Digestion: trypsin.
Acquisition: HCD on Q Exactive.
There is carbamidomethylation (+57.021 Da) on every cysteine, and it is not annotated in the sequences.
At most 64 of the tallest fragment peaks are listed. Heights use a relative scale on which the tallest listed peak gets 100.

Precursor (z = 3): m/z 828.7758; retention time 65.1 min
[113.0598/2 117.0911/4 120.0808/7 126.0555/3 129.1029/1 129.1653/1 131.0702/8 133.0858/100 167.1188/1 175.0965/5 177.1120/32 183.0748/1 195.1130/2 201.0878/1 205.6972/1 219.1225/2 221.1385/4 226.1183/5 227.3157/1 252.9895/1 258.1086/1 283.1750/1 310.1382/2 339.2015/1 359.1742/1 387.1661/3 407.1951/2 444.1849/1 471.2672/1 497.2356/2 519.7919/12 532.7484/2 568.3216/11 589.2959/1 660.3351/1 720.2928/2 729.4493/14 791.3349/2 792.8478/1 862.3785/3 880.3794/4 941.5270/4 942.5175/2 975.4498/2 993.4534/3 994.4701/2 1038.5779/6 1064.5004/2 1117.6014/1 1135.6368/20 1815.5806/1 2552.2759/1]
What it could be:
1. EAGFGEFAALAATLPPPDPASLTLK (prob. 0.90)
Mods: none
Backbone bonds with an ion: 9 of 24
Precursor neutral mass: 2483.306 Da
Annotation: 729.4493 (y7) | 941.5270 (y9) | 471.2672 (y9^2) | 1038.5779 (y10) | 519.7919 (y10^2) | 1135.6368 (y11) | 568.3216 (y11^2) | 201.0878 (b2) | 258.1086 (b3) | 880.3794 (b9) | 993.4534 (b10) | 1064.5004 (b11) | 129.1029 (y1-H2O) | 183.0748 (b2-H2O) | 387.1661 (b4-H2O) | 444.1849 (b5-H2O) | 720.2928 (b7-H2O) | 791.3349 (b8-H2O) | 862.3785 (b9-H2O) | 975.4498 (b10-H2O) | 310.1382 (int(PPD)) | 120.0808 (imm(F))